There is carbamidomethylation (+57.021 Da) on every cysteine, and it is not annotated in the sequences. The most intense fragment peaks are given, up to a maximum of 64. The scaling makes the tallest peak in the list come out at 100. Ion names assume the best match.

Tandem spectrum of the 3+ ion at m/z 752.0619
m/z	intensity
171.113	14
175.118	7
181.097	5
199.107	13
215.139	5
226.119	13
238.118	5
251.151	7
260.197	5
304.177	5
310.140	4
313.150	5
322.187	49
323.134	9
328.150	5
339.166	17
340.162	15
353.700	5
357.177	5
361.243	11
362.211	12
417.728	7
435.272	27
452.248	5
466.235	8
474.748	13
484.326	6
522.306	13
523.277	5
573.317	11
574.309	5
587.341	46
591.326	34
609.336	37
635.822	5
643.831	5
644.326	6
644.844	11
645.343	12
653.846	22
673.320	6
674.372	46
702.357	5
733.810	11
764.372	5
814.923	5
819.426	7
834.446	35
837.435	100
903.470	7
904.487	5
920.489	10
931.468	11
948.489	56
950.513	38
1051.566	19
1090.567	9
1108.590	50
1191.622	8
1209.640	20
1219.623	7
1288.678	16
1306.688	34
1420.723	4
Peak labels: 171.113 internal PT-CO | 181.097 internal PT-H2O | 199.107 internal PT | 215.139 internal TL | 226.119 internal PQ | 251.151 internal LH | 260.197 y(2) | 304.177 b(3)-H2O | 310.140 internal PET-H2O | 313.150 internal SPQ | 322.187 b(3) | 328.150 internal PET | 340.162 internal PQN | 353.700 b(7)^2+ | 357.177 internal PTGT | 361.243 y(3) | 417.728 b(8)^2+ | 435.272 b(4) | 466.235 b(9)-NH3^2+ | 474.748 b(9)^2+ | 522.306 b(5) | 523.277 b(10)^2+ | 587.341 y(5) | 591.326 b(6)-H2O | 609.336 b(6) | 643.831 b(13)-H2O^2+ | 644.326 b(13)-NH3^2+ | 644.844 y(12)-H2O^2+ | 645.343 y(12)-H2O^2+ iso1 | 653.846 y(12)^2+ | 674.372 y(6) | 702.357 y(13)-NH3^2+ | 819.426 y(7)-H2O | 834.446 b(8) | 837.435 y(7) | 920.489 a(9) | 931.468 b(9)-NH3 | 948.489 b(9) | 950.513 y(8) | 1051.566 y(9) | 1090.567 y(10)-H2O | 1108.590 y(10) | 1191.622 y(11)-H2O | 1209.640 y(11) | 1288.678 y(12)-H2O | 1306.688 y(12) | 1420.723 y(13)
Candidates, best first:
1. ALHISSPQNPTGTLYSPETLK, probability 0.99
Modified residues: none | Molecular formula: C100H160N26O33 | Precursor error: -0.1 ppm | Intensity explained: 87% | Bond coverage: 16 of 20 | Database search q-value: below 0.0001 | From protein: Aminotransferase (AspC family) (aspC3, O66737) | Residues: 156-176 | Taxon: Aquifex aeolicus | Order not shown by the fragments: A1-H3, P17-E18, L20-K21

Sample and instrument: Source species: Aquifex aeolicus. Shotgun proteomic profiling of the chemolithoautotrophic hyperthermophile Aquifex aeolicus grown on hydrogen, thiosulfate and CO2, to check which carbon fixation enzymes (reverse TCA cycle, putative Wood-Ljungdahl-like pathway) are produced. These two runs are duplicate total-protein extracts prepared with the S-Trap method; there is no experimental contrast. The sample: strain: VF5; material: cells; medium: SME mineral medium with thiosulfate under H2/CO2; time: late exponential phase; extract: total protein extract (5% SDS), S-Trap digestion. The sample was digested using trypsin. Instrument: Q Exactive (fragmentation by HCD).